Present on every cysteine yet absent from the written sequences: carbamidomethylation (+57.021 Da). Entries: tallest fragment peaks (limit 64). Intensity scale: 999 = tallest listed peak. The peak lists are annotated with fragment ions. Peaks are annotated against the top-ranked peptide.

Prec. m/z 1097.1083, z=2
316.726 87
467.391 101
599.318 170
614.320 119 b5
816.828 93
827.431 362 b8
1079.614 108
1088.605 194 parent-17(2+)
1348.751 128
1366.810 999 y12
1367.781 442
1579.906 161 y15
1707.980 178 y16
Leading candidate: DLKEQGGVPLEVEDLALLVR
Probability: 0.60
Precursor neutral mass: 2192.202 Da

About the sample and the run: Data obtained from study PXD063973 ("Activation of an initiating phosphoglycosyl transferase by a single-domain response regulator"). This sample is of Myxococcus xanthus DK 1622 origin. Cleavage enzyme: trypsin. Which instrument and fragmentation? Orbitrap Exploris 480 and HCD.